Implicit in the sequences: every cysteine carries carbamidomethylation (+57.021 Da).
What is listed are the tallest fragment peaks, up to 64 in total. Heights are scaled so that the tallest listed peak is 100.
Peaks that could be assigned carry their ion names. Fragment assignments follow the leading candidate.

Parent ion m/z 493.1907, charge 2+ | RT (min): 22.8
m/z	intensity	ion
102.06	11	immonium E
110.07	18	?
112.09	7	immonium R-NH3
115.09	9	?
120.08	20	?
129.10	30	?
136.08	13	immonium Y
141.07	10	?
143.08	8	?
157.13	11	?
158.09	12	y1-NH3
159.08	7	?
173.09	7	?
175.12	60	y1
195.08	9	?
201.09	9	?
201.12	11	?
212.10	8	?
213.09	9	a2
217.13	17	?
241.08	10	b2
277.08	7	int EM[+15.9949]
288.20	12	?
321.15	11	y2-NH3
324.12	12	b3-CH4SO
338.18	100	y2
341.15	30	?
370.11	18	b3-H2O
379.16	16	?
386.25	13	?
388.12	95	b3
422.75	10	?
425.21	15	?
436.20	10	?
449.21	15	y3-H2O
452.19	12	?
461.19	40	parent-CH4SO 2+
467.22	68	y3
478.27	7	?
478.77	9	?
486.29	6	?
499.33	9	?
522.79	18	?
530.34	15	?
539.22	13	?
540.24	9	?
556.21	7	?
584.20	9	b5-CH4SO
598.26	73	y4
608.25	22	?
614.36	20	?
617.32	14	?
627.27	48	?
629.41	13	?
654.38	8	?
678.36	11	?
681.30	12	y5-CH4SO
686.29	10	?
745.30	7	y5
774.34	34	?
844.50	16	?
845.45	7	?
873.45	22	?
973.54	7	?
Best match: [-17.0265]-QEM[+15.9949]MEYR, probability 0.99
Calculated mass: 984.3681 Da
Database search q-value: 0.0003
Protein match: Desmin (DES, P17661)
Location: 319-325
Probably co-isolated: GGPFSDSYR (2+), giving b3 at 212.10 | y3 at 425.21 | y4 at 540.24 | y5 at 627.27 | y6 at 774.34

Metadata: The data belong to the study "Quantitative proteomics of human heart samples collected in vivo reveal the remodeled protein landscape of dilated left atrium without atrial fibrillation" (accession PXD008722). Taxon: Homo sapiens. Sample conditions: material: right atrium biopsy; clinical group: mitral valve regurgitation; fraction: 12. Digestion of the proteins employed trypsin. The peptide ions were fragmented by HCD; the mass spectrometer was Q Exactive.